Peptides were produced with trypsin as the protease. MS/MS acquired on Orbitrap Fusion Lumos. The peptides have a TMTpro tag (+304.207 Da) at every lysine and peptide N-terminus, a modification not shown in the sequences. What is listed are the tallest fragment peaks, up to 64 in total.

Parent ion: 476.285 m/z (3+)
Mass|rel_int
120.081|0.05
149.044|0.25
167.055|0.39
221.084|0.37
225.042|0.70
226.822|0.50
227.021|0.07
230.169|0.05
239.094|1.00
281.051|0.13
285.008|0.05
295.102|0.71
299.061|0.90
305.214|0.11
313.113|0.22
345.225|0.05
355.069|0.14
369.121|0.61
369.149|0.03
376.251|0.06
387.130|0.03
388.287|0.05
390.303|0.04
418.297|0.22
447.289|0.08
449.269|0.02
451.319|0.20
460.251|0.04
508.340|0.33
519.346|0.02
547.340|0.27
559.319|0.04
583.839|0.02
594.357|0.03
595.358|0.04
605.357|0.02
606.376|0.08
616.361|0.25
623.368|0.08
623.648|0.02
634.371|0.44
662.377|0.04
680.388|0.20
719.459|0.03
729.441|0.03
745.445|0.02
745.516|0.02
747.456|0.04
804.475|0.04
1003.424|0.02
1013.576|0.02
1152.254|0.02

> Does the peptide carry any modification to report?
The answer is no.

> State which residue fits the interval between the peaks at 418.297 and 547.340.
The separation is 129.043, consistent with glutamate (E) at residue mass 129.043.

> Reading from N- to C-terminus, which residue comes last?
It is lysine (K).

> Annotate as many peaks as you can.
451.319 (y1 +K); 508.340 (y2 +G); 623.368 (y3 +D); 680.388 (y4 +G); 418.297 (b1 +I); 547.340 (b2 +E); 634.371 (b3 +S); 747.456 (b4 +L); 804.475 (b5 +G); 605.357 (y3-H2O); 662.377 (y4-H2O); 616.361 (b3-H2O); 729.441 (b4-H2O); 390.303 (a1); 519.346 (a2); 606.376 (a3); 719.459 (a4); 305.214 (cleaved tag)

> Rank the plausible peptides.
- IESLGDGK | very high

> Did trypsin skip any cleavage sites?
No site was missed.

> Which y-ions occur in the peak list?
y1, y2, y3 and y4.

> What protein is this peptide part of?
Spb1 gene forserine protease (AJ428902) related protein (Bd2273, Q6MKV4), residues 96 to 103.